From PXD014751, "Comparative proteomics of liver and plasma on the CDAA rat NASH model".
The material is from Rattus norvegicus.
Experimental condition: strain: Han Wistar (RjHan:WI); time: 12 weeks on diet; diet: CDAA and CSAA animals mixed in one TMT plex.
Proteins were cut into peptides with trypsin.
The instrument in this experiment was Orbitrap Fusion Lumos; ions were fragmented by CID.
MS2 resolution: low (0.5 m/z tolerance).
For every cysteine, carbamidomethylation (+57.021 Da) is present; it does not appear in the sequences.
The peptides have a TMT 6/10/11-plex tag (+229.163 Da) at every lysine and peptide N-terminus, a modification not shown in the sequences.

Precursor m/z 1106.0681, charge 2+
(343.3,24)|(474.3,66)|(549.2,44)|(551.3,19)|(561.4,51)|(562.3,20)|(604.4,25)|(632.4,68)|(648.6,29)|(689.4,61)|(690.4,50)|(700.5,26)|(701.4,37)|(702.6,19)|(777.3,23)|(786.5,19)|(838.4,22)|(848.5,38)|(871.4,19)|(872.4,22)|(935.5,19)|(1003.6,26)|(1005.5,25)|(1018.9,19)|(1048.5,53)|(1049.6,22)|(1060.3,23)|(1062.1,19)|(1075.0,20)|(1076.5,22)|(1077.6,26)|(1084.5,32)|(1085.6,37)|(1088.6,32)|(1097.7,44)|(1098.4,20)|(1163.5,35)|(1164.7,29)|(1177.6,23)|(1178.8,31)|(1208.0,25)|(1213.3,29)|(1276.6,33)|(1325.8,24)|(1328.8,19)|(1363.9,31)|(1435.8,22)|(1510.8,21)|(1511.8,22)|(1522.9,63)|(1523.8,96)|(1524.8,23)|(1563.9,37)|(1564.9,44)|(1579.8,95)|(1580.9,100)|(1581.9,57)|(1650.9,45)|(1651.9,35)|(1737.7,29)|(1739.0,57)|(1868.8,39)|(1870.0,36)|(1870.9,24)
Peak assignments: [(648.6, "y5"), (777.3, "y6 +E"), (848.5, "y7 +A"), (1048.5, "y9 +TV"), (1177.6, "y10 +E"), (1522.9, "y13 +PTF"), (1579.8, "y14 +G"), (1650.9, "y15 +A"), (1868.8, "y17 +MS"), (343.3, "b1 +I"), (474.3, "b2 +M"), (632.4, "b4 +SA"), (689.4, "b5 +G"), (786.5, "b6 +P"), (1163.5, "b9 +TFE"), (1363.9, "b11 +TV"), (1563.9, "b13 +AE"), (604.4, "a4"), (561.4, "y4 or b3"), (1049.6, "y9 isotope"), (1164.7, "b9 isotope"), (1564.9, "b13 isotope"), (1580.9, "y14 isotope"), (1651.9, "y15 isotope"), (1870.0, "y17 isotope")]
Best hit: IMSAGPTFETVAESCLLR
Confidence: secure
PTMs: only the fixed ones
Calculated monoisotopic mass: 2210.1278 Da
Precursor error: -2.8 ppm
Share of listed intensity explained: 49%
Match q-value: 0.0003
Protein's organism: Rattus norvegicus
Specificity: one end was not made by the enzyme
Residues whose order the peaks leave open: T7-F8, T10-V11, S14-R18